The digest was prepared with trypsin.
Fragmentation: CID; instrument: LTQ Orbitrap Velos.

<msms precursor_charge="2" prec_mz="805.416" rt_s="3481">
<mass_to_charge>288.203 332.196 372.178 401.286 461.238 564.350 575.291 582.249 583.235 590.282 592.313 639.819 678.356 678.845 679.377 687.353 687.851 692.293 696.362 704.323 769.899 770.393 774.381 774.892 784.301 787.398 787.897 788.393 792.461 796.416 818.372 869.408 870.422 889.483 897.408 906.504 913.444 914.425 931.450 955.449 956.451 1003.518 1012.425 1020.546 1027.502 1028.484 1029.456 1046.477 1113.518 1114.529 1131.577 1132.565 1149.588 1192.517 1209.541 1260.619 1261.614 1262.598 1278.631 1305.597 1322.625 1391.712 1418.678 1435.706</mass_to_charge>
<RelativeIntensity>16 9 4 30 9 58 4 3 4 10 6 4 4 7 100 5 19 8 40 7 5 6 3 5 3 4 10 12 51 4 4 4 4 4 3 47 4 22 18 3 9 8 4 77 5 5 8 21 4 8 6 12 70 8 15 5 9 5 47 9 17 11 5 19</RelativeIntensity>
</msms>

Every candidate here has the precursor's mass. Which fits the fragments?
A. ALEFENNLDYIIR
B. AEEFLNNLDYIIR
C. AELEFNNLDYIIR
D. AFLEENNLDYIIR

Option D. Match counts for b and y ions: 19 for A, 16 for B, 16 for C and 23 for D.

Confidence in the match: 99%
Assigned peaks:
* 288.203 = y2+
* 332.196 = b3+
* 372.178 = internal-LEE
* 401.286 = y3+
* 461.238 = b4+
* 564.350 = y4+
* 590.282 = b5+
* 639.819 = y10++
* 679.377 = y5+
* 687.353 = y11-H2O++
* 687.851 = y11-NH3++
* 696.362 = y11++
* 704.323 = b6+
* 769.899 = y12++
* 792.461 = y6+
* 796.416 = precursor-H2O++
* 818.372 = b7+
* 889.483 = y7-NH3+
* 906.504 = y7+
* 913.444 = b8-H2O+
* 914.425 = b8-NH3+
* 931.450 = b8+
* 1003.518 = y8-NH3+
* 1020.546 = y8+
* 1029.456 = b9-NH3+
* 1046.477 = b9+
* 1131.577 = y9-H2O+
* 1132.565 = y9-NH3+
* 1149.588 = y9+
* 1192.517 = b10-NH3+
* 1209.541 = b10+
* 1260.619 = y10-H2O+
* 1261.614 = y10-NH3+
* 1278.631 = y10+
* 1305.597 = b11-NH3+
* 1322.625 = b11+
* 1391.712 = y11+
* 1418.678 = b12-NH3+
* 1435.706 = b12+